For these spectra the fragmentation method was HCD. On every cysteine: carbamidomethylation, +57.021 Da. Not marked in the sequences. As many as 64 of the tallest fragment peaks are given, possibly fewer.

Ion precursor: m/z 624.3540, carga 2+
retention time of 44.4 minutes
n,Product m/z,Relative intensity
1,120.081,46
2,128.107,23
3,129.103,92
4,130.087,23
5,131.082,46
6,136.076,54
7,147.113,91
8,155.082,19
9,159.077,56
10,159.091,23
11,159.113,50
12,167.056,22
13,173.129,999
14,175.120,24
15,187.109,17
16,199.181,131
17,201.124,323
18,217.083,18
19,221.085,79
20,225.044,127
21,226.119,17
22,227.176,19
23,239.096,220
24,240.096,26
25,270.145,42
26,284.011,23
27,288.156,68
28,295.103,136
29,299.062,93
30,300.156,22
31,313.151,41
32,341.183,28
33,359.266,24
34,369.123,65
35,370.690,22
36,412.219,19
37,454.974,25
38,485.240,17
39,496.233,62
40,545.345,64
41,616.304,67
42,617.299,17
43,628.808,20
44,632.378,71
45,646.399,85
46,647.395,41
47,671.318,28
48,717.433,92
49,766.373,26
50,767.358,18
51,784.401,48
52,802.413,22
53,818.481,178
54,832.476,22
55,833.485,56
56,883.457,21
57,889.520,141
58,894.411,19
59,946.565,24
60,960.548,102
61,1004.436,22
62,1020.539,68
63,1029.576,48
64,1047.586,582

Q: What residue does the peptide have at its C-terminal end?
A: Lysine (K).

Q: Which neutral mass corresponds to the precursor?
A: 1246.693 Da, where the mass equals 2 times (m/z − 1.00728).

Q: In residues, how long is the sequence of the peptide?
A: Residues: 12.

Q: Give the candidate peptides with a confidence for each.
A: {"TVSAATATWLVK": 0.99}

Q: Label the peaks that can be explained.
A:
mz,ion
147.113,y1
359.266,y3
545.345,y4
646.399,y5
717.433,y6
818.481,y7
889.520,y8
960.548,y9
1047.586,y10
201.124,b2
288.156,b3
129.103,y1-H2O
130.087,y1-NH3
1029.576,y10-H2O
270.145,b3-H2O
341.183,b4-H2O
412.219,b5-H2O
173.129,a2
131.082,internal SA-CO
159.077,internal SA
159.113,internal VS-CO
187.109,internal VS
159.091,imm. W

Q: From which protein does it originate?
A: RUS family member 1 (RUSF1, Q96GQ5), residues 127 to 138.